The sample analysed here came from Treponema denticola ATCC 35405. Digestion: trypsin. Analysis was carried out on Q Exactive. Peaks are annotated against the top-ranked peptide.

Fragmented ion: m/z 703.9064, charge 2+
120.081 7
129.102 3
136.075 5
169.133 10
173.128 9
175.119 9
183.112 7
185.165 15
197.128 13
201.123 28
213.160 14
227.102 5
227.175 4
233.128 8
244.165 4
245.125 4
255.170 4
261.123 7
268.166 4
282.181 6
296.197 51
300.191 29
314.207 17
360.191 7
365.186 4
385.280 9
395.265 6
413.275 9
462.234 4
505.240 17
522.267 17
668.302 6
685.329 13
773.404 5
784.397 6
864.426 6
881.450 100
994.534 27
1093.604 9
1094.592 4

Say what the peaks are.
136.08 is imm. Y | 169.13 is int PV-CO | 173.13 is a2 | 175.12 is y1 | 183.11 is b2-H2O | 185.17 is int LV-CO | 197.13 is int PV | 201.12 is b2 | 213.16 is int LV | 233.13 is int YP-CO | 245.13 is y2-NH3 | 261.12 is int YP | 282.18 is int SLV-H2O | 296.20 is b3-H2O | 300.19 is int SLV | 314.21 is b3 | 360.19 is int PVY | 385.28 is a4 | 395.27 is b4-H2O | 413.28 is b4 | 505.24 is y4-NH3 | 522.27 is y4 | 668.30 is y5-NH3 | 685.33 is y5 | 784.40 is y6 | 864.43 is y7-NH3 | 881.45 is y7 | 994.53 is y8 | 1093.60 is y9

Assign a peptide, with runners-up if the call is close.
ISLVLPVYPYSR
Confidence in the match: 0.99